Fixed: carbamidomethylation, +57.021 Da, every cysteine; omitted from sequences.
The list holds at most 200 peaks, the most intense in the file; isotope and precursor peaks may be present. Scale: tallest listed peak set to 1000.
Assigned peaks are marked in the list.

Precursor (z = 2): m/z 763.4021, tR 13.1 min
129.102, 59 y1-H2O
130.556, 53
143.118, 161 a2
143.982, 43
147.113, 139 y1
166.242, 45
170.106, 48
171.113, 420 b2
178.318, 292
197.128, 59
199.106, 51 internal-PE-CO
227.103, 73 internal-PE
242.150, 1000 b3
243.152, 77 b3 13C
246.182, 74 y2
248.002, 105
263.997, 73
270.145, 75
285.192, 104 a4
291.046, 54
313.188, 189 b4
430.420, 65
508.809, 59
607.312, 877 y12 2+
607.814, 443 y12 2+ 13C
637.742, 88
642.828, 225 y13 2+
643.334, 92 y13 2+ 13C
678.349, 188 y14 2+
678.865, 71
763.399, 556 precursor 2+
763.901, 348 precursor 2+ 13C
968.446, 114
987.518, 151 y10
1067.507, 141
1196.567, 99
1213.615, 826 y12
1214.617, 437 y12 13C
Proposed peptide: AVAAPEGGNKENAAVK
Assignment confidence: fairly confident
Formula: C64H108N20O23 | Calculated mass: 1524.7896 Da | Intensity explained: 81% | Cleavages seen: 6 of 15 | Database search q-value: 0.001 | Precursor neutral mass: 1524.790 Da

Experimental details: Taxon: Xenopus laevis. Sample details: material: egg extract replicating chromatin; fraction: band 08. Proteins were subjected to digestion with trypsin. Spectrometer: Orbitrap Fusion Lumos.